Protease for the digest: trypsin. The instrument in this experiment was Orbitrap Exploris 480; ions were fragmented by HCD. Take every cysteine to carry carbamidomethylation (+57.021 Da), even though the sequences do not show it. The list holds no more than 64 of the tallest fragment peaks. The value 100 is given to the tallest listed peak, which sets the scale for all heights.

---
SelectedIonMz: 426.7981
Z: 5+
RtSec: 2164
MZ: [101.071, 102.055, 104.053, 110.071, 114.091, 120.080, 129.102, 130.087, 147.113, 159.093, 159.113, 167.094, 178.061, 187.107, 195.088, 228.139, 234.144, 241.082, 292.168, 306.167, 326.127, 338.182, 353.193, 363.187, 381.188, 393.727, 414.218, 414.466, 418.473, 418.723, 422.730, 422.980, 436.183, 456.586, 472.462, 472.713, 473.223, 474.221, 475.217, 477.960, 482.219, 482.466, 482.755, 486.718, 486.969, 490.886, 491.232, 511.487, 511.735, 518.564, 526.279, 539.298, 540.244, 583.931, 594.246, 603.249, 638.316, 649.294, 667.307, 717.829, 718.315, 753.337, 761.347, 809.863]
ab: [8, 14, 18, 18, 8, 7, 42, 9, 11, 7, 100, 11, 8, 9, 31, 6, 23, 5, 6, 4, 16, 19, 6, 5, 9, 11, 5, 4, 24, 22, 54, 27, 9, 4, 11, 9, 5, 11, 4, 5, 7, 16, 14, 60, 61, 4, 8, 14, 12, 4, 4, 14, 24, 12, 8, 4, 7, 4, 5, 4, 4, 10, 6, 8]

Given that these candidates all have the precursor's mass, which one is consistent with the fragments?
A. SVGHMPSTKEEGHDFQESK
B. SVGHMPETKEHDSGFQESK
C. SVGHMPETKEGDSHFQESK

Answer: A, SVGHMPSTKEEGHDFQESK.

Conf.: 0.99
Peak identities: y1 +K at 147.11 | y2 +S at 234.14 | y3 +E at 363.19 | y5 +FQ at 638.32 | y6 +D at 753.34 | y8++ +GH at 474.22 | y10++ +EE at 603.25 | y11++ +K at 667.31 | y12++ +T at 717.83 | y13++ +S at 761.35 | y14++ +P at 809.86 | y14+++ at 540.24 | y15+++ +M at 583.93 | b2 +SV at 187.11 | b4 +GH at 381.19 | y1-H2O at 129.10 | y1-NH3 at 130.09 | y10-H2O++ at 594.25 | a2 at 159.11 | a4 at 353.19 | int GHM at 326.13 | Imm-Q at 101.07 | Imm-E at 102.06 | Imm-M at 104.05 | Imm-H at 110.07 | Imm-F at 120.08